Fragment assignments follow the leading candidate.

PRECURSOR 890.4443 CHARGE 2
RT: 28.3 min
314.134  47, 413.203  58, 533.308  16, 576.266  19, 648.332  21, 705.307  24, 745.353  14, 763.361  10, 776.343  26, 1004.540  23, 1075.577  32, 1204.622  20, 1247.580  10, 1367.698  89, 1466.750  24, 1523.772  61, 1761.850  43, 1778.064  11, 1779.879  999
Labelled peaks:
533.308 → y4
648.332 → y5
763.361 → y6
1004.540 → y8
1075.577 → y9
1204.622 → y10
1466.750 → y12
1523.772 → y13
314.134 → b3
413.203 → b4
576.266 → b5
705.307 → b6
776.343 → b7
1247.580 → b11
745.353 → y6-H2O
1779.879 → prec
Peptide matches:
#1 (+27.99)-EVGVYEALKDDSWLK	90%
Calculated mass: 1778.8727 Da; Precursor error: +0.8 ppm; Bonds covered: 9 of 14; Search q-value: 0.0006; Neutral mass: 1778.874 Da

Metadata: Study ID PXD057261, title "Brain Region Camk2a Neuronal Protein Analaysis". Organism: Mus musculus. Brain tissue sonicated in urea/SDS lysis buffer, lipid and nucleic acid removal, pre-clearing, enrichment of azide-labelled proteins on DBCO agarose beads, digestion, desalting; nanoElute C18 25 cm, 32 min gradient, timsTOF Pro DDA-PASEF. The sample: extract: BONCAT-labelled protein enrichment (DBCO beads). enzyme=trypsin. The mass spectrometer used for acquisition was timsTOF Pro.